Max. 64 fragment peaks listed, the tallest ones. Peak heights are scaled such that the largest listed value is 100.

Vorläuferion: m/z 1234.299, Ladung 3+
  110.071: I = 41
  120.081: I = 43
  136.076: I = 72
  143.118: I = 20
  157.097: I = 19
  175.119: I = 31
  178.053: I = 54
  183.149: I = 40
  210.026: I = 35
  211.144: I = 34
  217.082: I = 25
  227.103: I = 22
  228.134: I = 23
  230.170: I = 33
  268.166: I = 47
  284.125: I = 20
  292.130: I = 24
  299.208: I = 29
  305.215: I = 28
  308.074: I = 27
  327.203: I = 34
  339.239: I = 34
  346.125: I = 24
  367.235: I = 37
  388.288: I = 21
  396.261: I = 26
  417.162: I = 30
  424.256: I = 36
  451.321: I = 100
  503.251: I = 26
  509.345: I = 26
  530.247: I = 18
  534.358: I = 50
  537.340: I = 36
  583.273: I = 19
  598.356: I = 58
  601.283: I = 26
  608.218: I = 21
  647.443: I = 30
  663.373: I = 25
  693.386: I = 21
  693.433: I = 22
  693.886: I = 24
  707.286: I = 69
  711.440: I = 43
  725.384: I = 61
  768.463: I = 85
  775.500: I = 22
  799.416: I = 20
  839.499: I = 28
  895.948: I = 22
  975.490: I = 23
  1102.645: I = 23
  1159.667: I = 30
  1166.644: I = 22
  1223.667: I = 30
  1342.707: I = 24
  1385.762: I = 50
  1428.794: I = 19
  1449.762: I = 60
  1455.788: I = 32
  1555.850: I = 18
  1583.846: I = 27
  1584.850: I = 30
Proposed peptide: SEEALALPRDFLLGAYQTEFPEGPTEQLM(ox)K(tmtpro) - near certain, 99%
Molecular formula: C160[13C]7H259N37[15N]2O53S
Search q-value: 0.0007
From protein: Bifunctional epoxide hydrolase 2 (Ephx2, P34914)
Position in protein: 26-55
Species: Mus musculus
Measured neutral mass: 3699.875 Da
Residues the ladder does not order: S1-E2, L7-L12, G14-A15, Y16-F20, P21-E22, P24-E26
Annotated peaks: y1 451.32, immonium Y 136.08, y10++ 725.38, y10 1449.76, y2 598.36, y10-CH4SO 1385.76, y2-CH4SO 534.36, immonium F 120.08, y3 711.44, b13 1455.79, y8-CH4SO 1159.67, y8 1223.67, b15 13C 1584.85, y3-CH4SO 647.44, b4 417.16, cleaved tag 305.22, y4 839.50, b15 1583.85, b6 601.28, b2 217.08, b12 1342.71, y10-CH4SO++ 13C 693.89, b3 346.13, int GAY 292.13, y7-CH4SO 1102.65, y7 1166.64, y3-H2O 693.43, y4-CH4SO 775.50, y10-CH4SO++ 693.39, int PEG 284.13, b6-H2O 583.27, b5 530.25, a15 1555.85

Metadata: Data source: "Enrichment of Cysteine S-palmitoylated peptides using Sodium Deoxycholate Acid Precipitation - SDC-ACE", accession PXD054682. The study covers Acyrthosiphon pisum and Mus musculus. Sample conditions: material: tissue membrane protein fraction (pooled TMT mix of six tissues); tmt channels: kidney, heart, brain, liver, brown adipose tissue, white adipose tissue (2 replicates each), tissue mixture; extract: SDC-ACE enriched de-palmitoylated peptides; method: TMTpro labelling, high pH RP fractionation, Orbitrap Exploris 480, HCD; fraction: high pH fraction 04. Proteolysis was carried out with trypsin. Peptide fragmentation: HCD.